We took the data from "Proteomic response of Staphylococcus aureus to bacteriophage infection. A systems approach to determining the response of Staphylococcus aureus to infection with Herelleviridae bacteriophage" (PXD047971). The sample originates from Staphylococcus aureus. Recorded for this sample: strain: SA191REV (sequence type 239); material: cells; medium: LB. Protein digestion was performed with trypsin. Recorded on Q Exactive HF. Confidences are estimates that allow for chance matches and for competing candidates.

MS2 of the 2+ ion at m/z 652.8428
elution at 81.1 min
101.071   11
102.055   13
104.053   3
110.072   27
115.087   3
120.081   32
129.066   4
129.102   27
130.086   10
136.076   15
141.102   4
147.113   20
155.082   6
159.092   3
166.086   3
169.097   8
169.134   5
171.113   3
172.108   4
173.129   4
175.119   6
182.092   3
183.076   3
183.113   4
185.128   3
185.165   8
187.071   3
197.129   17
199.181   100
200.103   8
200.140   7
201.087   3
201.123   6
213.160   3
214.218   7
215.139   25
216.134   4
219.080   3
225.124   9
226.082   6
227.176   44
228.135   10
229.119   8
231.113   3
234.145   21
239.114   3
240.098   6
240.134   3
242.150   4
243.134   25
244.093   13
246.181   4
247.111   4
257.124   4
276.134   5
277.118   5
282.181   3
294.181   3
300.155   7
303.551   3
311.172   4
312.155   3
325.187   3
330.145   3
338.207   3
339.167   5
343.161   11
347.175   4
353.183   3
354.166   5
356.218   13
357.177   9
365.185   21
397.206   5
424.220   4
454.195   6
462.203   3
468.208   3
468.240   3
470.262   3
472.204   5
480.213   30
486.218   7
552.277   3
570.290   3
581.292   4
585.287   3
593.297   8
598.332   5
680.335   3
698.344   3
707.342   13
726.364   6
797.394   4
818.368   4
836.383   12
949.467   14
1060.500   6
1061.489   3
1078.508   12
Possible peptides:
- LLELENIDMSK (0.99)
Formula: C56H97N13O20S
Mass error: +1.3 ppm
Share of listed intensity explained: 49%
Backbone bonds with an ion: 9 of 10
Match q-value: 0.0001
Measured neutral mass: 1303.671 Da
Order not shown by the fragments: none
Labelled peaks:
- 102.055: imm(E)
- 104.053: imm(M)
- 129.102: y_1-H2O
- 130.086: y_1-NH3
- 147.113: y_1
- 199.181: a_2
- 216.134: y_2-H2O
- 227.176: b_2
- 234.145: y_2
- 338.207: b_3-H2O
- 339.167: internal-LEN-H2O
- 343.161: internal-NID
- 347.175: y_3-H2O
- 356.218: b_3
- 357.177: internal-LEN
- 365.185: y_3
- 462.203: y_4-H2O
- 470.262: internal-LENI
- 472.204: internal-ENID
- 480.213: y_4
- 486.218: internal-ELEN
- 593.297: y_5
- 707.342: y_6
- 818.368: y_7-H2O
- 836.383: y_7
- 949.467: y_8
- 1060.500: y_9-H2O
- 1061.489: y_9-NH3
- 1078.508: y_9